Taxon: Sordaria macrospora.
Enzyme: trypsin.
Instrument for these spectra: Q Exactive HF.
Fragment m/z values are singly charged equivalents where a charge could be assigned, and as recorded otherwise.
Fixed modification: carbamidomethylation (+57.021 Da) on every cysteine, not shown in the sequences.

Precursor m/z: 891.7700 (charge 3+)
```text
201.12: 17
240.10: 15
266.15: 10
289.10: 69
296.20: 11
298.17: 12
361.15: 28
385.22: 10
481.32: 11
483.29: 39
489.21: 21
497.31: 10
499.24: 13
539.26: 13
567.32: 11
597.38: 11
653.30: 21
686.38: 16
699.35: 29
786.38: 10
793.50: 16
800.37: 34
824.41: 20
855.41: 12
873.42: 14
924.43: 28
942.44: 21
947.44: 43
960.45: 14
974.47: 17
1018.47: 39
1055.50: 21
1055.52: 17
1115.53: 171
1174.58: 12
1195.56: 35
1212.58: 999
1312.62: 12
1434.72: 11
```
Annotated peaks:
| m/z | ion |
|---|---|
| 539.26 | y5 |
| 653.30 | y6 +N |
| 800.37 | y7 +F |
| 947.44 | y8 +F |
| 1018.47 | y9 +A |
| 1115.53 | y10 +P |
| 1212.58 | y11 +P |
| 201.12 | b2 +SI |
| 361.15 | b3 +C |
| 489.21 | b4 +Q |
| 699.35 | b6 +PI |
| 786.38 | b7 +S |
| 873.42 | b8 +S |
| 960.45 | b9 +S |
| 1174.58 | b11 +IT |
| 1195.56 | y11-NH3 |
| 855.41 | b8-H2O |
| 942.44 | b9-H2O |
| 1055.52 | b10-H2O |
| 266.15 | int(PPA) |
| 289.10 | int(CQ) |
| 298.17 | int(PIS) |
| 499.24 | int(ICQP) |
Putative IDs:
1) SICQPISSSITSSLPPAFFNSGYGR (99%)
Chemical formula: C118H181N31O38S
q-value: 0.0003
From protein: Uncharacterized protein (SMACR_06411, A0A8S8ZEP7)
Position in protein: 189-213
Species: Sordaria macrospora